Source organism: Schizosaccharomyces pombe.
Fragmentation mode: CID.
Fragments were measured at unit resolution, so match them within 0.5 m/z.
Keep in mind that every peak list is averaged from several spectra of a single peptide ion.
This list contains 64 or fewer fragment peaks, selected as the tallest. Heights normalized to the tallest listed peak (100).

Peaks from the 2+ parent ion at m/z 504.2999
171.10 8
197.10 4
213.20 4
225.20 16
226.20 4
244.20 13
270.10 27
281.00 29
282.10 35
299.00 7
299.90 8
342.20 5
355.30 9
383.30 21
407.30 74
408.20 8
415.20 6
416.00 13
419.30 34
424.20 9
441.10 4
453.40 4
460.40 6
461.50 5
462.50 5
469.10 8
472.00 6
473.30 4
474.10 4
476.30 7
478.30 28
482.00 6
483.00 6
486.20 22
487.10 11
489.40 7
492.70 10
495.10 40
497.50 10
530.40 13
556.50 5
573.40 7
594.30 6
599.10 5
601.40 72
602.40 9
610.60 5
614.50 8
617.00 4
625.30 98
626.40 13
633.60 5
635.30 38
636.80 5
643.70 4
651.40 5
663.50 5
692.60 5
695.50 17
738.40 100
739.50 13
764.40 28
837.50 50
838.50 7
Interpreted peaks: 244.20: y2 +PK, 407.30: y3 +Y, 478.30: y4 +A, 625.30: y5 +F, 738.40: y6 +I, 837.50: y7 +V, 419.30: y7 2+, 171.10: b2 +GL, 270.10: b3 +V, 383.30: b4 +I, 530.40: b5 +F, 601.40: b6 +A, 764.40: b7 +Y, 355.30: a4, 573.40: a6, 495.10: precursor-H2O 2+, 408.20: y3 isotope, 602.40: b6 isotope, 626.40: y5 isotope, 739.50: y6 isotope, 838.50: y7 isotope
Leading candidate: GLVIFAYPK (confident)
Modified residues: none
Calculated monoisotopic mass: 1006.5852 Da
Explained intensity: 64%
Bonds covered: 6 of 8
Protein match: Peroxiredoxin bcp1 (bcp1, O94561)
Species: Schizosaccharomyces pombe
Order not fixed by the main ion series: G1-L2, P8-K9